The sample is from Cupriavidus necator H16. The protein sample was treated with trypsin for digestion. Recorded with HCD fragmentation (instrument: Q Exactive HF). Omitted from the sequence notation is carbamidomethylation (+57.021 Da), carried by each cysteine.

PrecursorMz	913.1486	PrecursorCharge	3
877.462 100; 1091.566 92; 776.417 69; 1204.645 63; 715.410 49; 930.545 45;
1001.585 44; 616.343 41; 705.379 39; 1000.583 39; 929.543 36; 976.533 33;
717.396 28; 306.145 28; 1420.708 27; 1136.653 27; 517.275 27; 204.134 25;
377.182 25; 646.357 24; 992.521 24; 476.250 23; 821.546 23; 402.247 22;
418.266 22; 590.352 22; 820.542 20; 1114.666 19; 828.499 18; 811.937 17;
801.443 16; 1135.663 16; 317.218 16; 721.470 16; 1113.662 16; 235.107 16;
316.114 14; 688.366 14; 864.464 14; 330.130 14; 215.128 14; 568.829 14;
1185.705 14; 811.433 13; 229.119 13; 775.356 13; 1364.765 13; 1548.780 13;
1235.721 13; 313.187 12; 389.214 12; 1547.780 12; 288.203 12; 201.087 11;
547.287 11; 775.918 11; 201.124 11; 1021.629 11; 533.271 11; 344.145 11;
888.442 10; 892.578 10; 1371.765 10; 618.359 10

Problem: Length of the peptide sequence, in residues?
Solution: The peptide is 27 residues long.

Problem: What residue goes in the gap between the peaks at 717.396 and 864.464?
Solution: Gap of 147.068 observed, consistent with residue mass 147.068 for phenylalanine (F).

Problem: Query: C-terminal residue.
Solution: K, that is, lysine.

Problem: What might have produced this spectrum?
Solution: YAAAVGLAFQVVDDILDVTADTATLGK (confidence 0.99)

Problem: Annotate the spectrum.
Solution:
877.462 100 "y9"; 1091.566 92 "y11"; 776.417 69 "y8"; 1204.645 63 "y12"; 715.410 49 "?"; 930.545 45 "?";
1001.585 44 "?"; 616.343 41 "?"; 705.379 39 "y7"; 1000.583 39 "?"; 929.543 36 "?"; 976.533 33 "y10";
717.396 28 "b8"; 306.145 28 "b3"; 1420.708 27 "b14"; 1136.653 27 "?"; 517.275 27 "?"; 204.134 25 "y2";
377.182 25 "b4"; 646.357 24 "b7"; 992.521 24 "b10"; 476.250 23 "b5"; 821.546 23 "?"; 402.247 22 "?";
418.266 22 "y4"; 590.352 22 "y6"; 820.542 20 "?"; 1114.666 19 "?"; 828.499 18 "?"; 811.937 17 "?";
801.443 16 "?"; 1135.663 16 "?"; 317.218 16 "y3"; 721.470 16 "?"; 1113.662 16 "?"; 235.107 16 "b2";
316.114 14 "?"; 688.366 14 "?"; 864.464 14 "b9"; 330.130 14 "int(VDD)"; 215.128 14 "?"; 568.829 14 "?";
1185.705 14 "?"; 811.433 13 "y24^3"; 229.119 13 "int(DI)"; 775.356 13 "?"; 1364.765 13 "?"; 1548.780 13 "y15 M+1";
1235.721 13 "?"; 313.187 12 "int(AAAV)"; 389.214 12 "?"; 1547.780 12 "y15"; 288.203 12 "?"; 201.087 11 "?";
547.287 11 "?"; 775.918 11 "?"; 201.124 11 "y4-17^2"; 1021.629 11 "?"; 533.271 11 "b6"; 344.145 11 "int(DDI)";
888.442 10 "?"; 892.578 10 "?"; 1371.765 10 "?"; 618.359 10 "a7"